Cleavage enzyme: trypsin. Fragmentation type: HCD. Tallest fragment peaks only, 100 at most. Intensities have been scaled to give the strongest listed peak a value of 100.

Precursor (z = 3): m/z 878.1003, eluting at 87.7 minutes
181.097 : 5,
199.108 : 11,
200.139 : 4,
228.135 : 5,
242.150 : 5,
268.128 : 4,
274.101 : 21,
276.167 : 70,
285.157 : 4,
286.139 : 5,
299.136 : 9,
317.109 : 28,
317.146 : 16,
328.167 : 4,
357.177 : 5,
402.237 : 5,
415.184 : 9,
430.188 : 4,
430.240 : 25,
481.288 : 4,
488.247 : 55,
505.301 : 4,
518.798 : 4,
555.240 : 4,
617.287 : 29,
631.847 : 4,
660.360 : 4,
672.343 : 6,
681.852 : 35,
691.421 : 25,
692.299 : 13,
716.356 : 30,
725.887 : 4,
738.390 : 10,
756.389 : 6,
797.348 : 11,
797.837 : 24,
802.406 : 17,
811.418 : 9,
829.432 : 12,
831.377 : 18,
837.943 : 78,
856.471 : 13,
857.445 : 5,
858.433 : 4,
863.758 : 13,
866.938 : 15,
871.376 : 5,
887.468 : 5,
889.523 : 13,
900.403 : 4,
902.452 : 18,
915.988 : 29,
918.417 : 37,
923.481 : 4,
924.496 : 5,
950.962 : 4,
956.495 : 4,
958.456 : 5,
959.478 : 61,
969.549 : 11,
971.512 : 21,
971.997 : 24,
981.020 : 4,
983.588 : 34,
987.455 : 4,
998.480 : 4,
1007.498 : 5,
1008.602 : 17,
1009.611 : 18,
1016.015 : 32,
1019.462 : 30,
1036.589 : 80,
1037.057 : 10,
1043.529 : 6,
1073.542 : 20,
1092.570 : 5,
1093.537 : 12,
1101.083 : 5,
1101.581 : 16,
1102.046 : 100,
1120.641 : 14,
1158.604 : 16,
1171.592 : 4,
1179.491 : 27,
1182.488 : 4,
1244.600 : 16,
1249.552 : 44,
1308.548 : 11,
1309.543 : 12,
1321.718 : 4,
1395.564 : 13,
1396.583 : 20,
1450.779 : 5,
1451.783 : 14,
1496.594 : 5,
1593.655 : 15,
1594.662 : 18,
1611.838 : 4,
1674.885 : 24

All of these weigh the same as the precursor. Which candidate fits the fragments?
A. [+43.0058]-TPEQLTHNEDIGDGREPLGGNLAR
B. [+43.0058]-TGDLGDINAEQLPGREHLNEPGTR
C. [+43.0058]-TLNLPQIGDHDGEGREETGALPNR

Choose B, [+43.0058]-TGDLGDINAEQLPGREHLNEPGTR. Matched b and y ions per candidate: 2 for A, 17 for B and 2 for C.

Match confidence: firm
What each peak is: 276.167 [y2], 430.240 [y4], 923.481 [y8], 681.852 [y12++], 738.390 [y13++], 802.406 [y14++], 866.938 [y15++], 902.452 [y16++], 959.478 [y17++], 1016.015 [y18++], 1073.542 [y19++], 1102.046 [y20++], 1158.604 [y21++], 1244.600 [y23++], 317.109 [b3], 430.188 [b4], 900.403 [b9], 328.167 [y6-H2O++], 858.433 [y15-NH3++], 950.962 [y17-NH3++], 1007.498 [y18-NH3++], 1093.537 [y20-NH3++], 286.139 [GDL internal], 357.177 [LNE internal]
Further peaks fit a co-eluting peptide: LGPGRPLPTFPTSEC[+57.0215]TSDVEPDTR, 3+, precursor 877.09. Ions: 481.288 [b5], 488.247 [y4], 617.287 [y5], 691.421 [b7], 716.356 [y6], 889.523 [b9], 918.417 [y8], 1019.462 [y9], 1036.589 [b10], 1179.491 [y10], 1321.718 [b13], 1395.564 [y12]